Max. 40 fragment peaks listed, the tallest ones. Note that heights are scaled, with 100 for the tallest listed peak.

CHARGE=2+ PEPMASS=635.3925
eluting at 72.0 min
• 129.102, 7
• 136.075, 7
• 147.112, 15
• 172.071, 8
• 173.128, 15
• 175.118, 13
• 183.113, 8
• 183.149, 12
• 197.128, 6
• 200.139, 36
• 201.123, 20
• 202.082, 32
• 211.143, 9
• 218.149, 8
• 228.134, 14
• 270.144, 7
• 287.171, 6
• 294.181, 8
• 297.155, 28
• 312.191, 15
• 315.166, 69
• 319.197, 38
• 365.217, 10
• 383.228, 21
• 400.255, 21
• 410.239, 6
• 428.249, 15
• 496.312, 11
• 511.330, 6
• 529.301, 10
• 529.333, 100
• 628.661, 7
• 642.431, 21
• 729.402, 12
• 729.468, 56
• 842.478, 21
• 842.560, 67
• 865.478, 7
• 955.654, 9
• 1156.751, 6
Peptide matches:
1. ISNILSLPITAK 99%
Chemical formula: C58H104N14O17 | Precursor error: +0.0 ppm | Explained intensity: 64% | Backbone bonds with an ion: 7 of 11 | Protein: Tenascin-R (TNR, Q92752) | Residues: 399-410 | Protein's organism: Homo sapiens | Measured neutral mass: 1268.770 Da | Order taken from the database: I1-S2, L5-L7, P8-I9
Identified fragments:
147.112	y1+ +K
218.149	y2+ +A
319.197	y3+ +T
529.333	y5+ +PI
201.123	b2+ +IS
315.166	b3+ +N
428.249	b4+ +I
129.102	y1-H2O+
200.139	y2-H2O+
183.113	b2-H2O+
297.155	b3-H2O+
410.239	b4-H2O+
173.128	a2+
287.171	a3+
400.255	a4+
183.149	int. LP-CO
202.082	int. SN
211.143	int. LP
228.134	int. NI
294.181	int. PIT-H2O
312.191	int. PIT
383.228	int. PITA

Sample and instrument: Species of origin: Homo sapiens. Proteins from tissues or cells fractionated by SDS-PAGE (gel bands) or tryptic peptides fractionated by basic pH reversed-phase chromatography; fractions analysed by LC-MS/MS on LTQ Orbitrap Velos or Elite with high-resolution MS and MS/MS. The sample: clinical group: histologically normal; time: adult; material: frontal cortex; extract: basic reversed-phase peptide fractionation; method: basic reversed-phase fractionation, LTQ Orbitrap Elite; fraction: 23. Method used for fragmentation: HCD.